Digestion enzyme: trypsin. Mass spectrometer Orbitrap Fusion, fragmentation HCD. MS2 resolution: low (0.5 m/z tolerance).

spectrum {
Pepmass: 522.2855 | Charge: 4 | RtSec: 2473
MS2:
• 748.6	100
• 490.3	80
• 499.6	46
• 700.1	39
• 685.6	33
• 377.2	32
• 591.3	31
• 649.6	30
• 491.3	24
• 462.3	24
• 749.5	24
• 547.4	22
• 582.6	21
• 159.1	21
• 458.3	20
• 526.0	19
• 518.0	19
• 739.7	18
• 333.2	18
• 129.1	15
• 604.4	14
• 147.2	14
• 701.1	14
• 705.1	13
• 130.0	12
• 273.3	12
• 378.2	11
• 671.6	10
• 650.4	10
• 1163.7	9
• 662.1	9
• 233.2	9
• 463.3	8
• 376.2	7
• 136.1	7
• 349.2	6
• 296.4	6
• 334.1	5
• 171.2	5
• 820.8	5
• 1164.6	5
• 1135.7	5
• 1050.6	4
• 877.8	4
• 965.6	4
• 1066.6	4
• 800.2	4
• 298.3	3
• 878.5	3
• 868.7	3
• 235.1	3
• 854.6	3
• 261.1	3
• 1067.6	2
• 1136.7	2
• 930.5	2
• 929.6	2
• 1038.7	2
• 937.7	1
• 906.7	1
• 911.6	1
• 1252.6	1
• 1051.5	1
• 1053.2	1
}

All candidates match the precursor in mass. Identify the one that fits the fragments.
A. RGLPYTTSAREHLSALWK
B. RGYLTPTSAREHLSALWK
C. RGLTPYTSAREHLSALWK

Answer: B

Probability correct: 0.99
Identified fragments:
147.2	y1
333.2	y2
604.4	y5
854.6	y7
649.6	y11^2+
700.1	y12^2+
748.6	y13^2+
499.6	y13^3+
377.2	b3
490.3	b4
591.3	b5
296.4	b5^2+
685.6	b12^2+
820.8	b15^2+
877.8	b16^2+
930.5	b9-NH3
868.7	b16-H2O^2+
349.2	a3
462.3	a4
129.1	a1 or y1-H2O
136.1	Imm-Y
159.1	Imm-W
378.2	b3 M+1
491.3	b4 M+1